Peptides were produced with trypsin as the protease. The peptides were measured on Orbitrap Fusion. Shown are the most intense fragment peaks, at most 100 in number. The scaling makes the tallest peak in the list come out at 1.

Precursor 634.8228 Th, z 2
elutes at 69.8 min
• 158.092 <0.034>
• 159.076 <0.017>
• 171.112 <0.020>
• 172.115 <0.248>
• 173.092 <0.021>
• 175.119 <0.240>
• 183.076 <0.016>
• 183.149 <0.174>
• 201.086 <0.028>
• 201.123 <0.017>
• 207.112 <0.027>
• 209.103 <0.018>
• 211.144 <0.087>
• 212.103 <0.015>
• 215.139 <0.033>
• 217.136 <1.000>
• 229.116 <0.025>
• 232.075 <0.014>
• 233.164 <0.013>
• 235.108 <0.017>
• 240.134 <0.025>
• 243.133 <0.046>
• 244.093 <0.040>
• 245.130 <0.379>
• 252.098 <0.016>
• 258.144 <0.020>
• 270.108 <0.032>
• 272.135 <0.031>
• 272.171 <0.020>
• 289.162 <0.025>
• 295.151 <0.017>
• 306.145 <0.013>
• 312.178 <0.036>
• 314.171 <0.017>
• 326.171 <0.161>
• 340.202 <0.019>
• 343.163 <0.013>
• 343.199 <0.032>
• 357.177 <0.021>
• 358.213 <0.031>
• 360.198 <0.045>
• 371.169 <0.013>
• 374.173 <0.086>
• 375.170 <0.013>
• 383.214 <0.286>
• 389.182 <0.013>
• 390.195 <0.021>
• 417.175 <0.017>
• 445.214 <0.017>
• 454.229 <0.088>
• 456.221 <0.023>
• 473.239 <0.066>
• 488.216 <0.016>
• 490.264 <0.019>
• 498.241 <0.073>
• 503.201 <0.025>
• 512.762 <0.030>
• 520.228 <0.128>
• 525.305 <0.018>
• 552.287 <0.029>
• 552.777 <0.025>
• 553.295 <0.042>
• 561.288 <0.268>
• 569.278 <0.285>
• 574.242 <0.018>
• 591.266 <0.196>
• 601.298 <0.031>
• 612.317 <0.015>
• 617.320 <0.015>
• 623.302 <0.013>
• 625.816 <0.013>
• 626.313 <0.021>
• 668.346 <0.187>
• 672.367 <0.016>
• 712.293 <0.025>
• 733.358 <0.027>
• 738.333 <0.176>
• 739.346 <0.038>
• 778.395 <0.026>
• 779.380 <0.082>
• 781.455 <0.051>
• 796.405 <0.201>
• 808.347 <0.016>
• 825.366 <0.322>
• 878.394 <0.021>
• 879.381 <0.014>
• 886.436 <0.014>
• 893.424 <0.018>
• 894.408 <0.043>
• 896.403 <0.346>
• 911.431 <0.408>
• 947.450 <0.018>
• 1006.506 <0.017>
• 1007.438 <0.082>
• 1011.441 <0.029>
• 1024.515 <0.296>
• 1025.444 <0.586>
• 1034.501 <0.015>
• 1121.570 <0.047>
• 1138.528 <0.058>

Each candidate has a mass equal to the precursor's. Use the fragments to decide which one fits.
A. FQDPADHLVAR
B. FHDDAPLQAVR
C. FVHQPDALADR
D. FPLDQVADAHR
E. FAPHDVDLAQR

D fits best.

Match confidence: 0.99
Fragment annotation: 158.09 [y1-NH3]; 171.11 [VA internal]; 175.12 [y1]; 183.15 [PL-CO internal]; 201.12 [LD-CO internal]; 209.10 [AH internal]; 211.14 [PL internal]; 217.14 [a2]; 229.12 [LD internal]; 244.09 [DQ internal]; 245.13 [b2]; 295.15 [y2-NH3]; 312.18 [y2]; 326.17 [PLD internal]; 340.20 [b3-H2O]; 343.16 [DQV internal]; 357.18 [LDQ internal]; 358.21 [b3]; 383.21 [y3]; 390.20 [y7-NH3²⁺]; 454.23 [PLDQ internal]; 456.22 [y8²⁺]; 473.24 [b4]; 498.24 [y4]; 512.76 [y9²⁺]; 552.29 [y10-H2O²⁺]; 552.78 [y10-NH3²⁺]; 553.30 [PLDQV internal]; 561.29 [y10²⁺]; 569.28 [y5]; 601.30 [b5]; 625.82 [precursor-H2O²⁺]; 626.31 [precursor-NH3²⁺]; 668.35 [y6]; 778.40 [y7-H2O]; 779.38 [y7-NH3]; 796.41 [y7]; 886.44 [b8]; 893.42 [y8-H2O]; 894.41 [y8-NH3]; 911.43 [y8]; 1006.51 [y9-H2O]; 1024.52 [y9]; 1121.57 [y10]
Likely co-fragmented peptide: MIEASFAC[+57.0215]ANR, 2+, precursor 635.29. Ions: 289.16 [y2]; 360.20 [y3]; 374.17 [b3]; 445.21 [b4]; 520.23 [y4]; 591.27 [y5]; 738.33 [y6]; 825.37 [y7]; 896.40 [y8]; 1025.44 [y9]; 1138.53 [y10]